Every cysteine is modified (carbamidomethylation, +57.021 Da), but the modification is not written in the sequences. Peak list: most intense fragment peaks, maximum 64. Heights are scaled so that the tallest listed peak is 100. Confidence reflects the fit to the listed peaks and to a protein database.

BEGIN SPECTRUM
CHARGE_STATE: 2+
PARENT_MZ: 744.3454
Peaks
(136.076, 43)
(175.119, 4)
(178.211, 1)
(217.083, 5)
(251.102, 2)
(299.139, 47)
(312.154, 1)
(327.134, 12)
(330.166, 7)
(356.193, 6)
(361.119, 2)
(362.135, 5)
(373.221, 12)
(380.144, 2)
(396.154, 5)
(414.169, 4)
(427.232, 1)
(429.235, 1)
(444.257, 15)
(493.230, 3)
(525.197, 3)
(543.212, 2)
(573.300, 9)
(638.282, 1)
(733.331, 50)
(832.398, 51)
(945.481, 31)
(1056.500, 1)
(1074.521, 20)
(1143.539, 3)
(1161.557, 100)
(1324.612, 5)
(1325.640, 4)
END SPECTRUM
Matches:
  YYSELVCEAPTR, 0.99
Modified residues: only the fixed ones
Precursor error: +0.0 ppm
Intensity explained: 99%
Bonds covered: 10 of 11
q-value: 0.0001
Source protein: Glucose 1,6-bisphosphate synthase (LOC113497187, A0A7E5VVP9)
Position in protein: 567-578
Protein's organism: Trichoplusia ni
Stretches of unproven order: P10-T11
Matched peaks: 175.119 y1, 373.221 y3, 444.257 y4, 573.300 y5, 733.331 y6, 832.398 y7, 945.481 y8, 1074.521 y9, 1161.557 y10, 1324.612 y11, 327.134 b2, 414.169 b3, 543.212 b4, 356.193 y3-NH3, 427.232 y4-NH3, 1143.539 y10-H2O, 396.154 b3-H2O, 525.197 b4-H2O, 638.282 b5-H2O, 299.139 a2, 217.083 internal SE, 251.102 internal YS, 312.154 internal SEL-H2O, 330.166 internal SEL, 361.119 internal CEA, 362.135 internal YSE-H2O, 380.144 internal YSE, 429.235 internal SELV, 493.230 internal YSEL, 136.076 Y immonium

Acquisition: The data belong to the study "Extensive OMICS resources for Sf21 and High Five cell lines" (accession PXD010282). Species listed for the study: Spodoptera frugiperda and Trichoplusia ni. enzyme=trypsin. The software merged each recognised isotope cluster into one peak at charge 1.